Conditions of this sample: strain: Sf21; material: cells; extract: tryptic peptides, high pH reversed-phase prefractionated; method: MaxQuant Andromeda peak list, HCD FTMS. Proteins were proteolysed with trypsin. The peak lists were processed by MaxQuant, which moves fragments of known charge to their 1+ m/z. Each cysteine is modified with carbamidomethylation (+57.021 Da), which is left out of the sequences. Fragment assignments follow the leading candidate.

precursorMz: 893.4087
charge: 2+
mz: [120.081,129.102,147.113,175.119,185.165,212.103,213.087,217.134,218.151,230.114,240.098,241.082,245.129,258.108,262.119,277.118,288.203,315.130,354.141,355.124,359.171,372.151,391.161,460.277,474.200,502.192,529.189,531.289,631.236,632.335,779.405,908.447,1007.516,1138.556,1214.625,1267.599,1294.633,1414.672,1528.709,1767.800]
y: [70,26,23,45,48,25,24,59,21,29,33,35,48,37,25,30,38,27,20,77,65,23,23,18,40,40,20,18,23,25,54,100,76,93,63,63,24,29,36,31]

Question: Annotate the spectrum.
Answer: [(175.12, "y1"), (288.20, "y2"), (531.29, "y4"), (632.34, "y5"), (779.41, "y6"), (908.45, "y7"), (1007.52, "y8"), (1138.56, "y9"), (1267.60, "y10"), (1414.67, "y11"), (1528.71, "y12"), (258.11, "b2"), (372.15, "b3"), (240.10, "b2-18"), (241.08, "b2-17"), (354.14, "b3-18"), (355.12, "b3-17"), (502.19, "b4-17"), (631.24, "b5-17"), (230.11, "a2"), (262.12, "internal-NF"), (277.12, "internal-FE"), (391.16, "internal-ENF"), (120.08, "immonium F")]

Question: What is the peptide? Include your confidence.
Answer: QENFEMVEFTNELR (0.99)

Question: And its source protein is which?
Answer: HECT-type E3 ubiquitin transferase (LOC118266806, A0A9R0E5A2, Spodoptera frugiperda), residues 755 to 768.

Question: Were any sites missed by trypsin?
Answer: None present.

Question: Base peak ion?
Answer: m/z 908.447 represents y7, namely the last 7 residues (EFTNELR), charge 1+.

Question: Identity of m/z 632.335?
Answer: The peak at m/z 632.335 is y5: the last 5 residues (TNELR), charge 1+.